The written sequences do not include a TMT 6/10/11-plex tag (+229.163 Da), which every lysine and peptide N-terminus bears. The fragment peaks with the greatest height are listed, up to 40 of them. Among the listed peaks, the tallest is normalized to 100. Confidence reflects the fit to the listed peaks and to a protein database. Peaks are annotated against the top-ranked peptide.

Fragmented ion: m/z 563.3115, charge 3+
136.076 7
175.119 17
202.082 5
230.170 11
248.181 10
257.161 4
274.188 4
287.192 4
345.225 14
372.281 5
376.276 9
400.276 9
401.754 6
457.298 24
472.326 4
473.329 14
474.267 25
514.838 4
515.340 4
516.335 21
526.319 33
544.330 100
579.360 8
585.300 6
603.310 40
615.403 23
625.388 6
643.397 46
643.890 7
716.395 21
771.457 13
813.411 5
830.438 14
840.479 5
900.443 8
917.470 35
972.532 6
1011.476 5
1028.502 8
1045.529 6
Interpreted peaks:
| m/z | ion |
|---|---|
| 175.119 | y1 |
| 274.188 | y2 |
| 345.225 | y3 |
| 474.267 | y4 |
| 603.310 | y5 |
| 716.395 | y6 |
| 830.438 | y7 |
| 917.470 | y8 |
| 1045.529 | y9 |
| 287.192 | b1 |
| 400.276 | b2 |
| 457.298 | b3 |
| 544.330 | b4 |
| 643.397 | b5 |
| 771.457 | b6 |
| 972.532 | b8 |
| 257.161 | y2-NH3 |
| 585.300 | y5-H2O |
| 813.411 | y7-NH3 |
| 900.443 | y8-NH3 |
| 1028.502 | y9-NH3 |
| 526.319 | b4-H2O |
| 625.388 | b5-H2O |
| 840.479 | b7-H2O |
| 372.281 | a2 |
| 516.335 | a4 |
| 615.403 | a5 |
| 202.082 | internal-SN |
| 230.170 | whole tag |
Peptide matches:
- GIGSVQSNLEEAVR [secure, 99%]
Molecular formula: C68[13C]4H123N20[15N]O25; Calculated mass: 1686.9104 Da; Explained intensity: 87%; Protein match: Division abnormally delayed protein (dally, Q24114); Location: 199-212; Residues whose order the peaks leave open: none

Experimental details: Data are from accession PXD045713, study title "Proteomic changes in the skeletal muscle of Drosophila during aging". The sample derives from Drosophila melanogaster. The study asks how the skeletal muscle proteome of Drosophila changes with age, as part of work on the ubiquitin-conjugating enzyme UBE2D/eff in proteostasis. Thoraces from young (1-week) and old (8-week) male w1118 flies (5 biological replicates each) were TMT-labelled, pooled and fractionated, so every run holds all samples. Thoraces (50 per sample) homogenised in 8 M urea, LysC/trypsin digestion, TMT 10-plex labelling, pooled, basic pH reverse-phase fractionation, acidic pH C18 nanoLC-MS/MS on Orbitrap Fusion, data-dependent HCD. Experimental condition: run type: fraction series; strain: w1118; material: thorax (skeletal muscle), male; mixed conditions: age 1 week and 8 weeks; fraction: 14. The sample was digested using trypsin. Spectra from Orbitrap Fusion, fragmentation method HCD.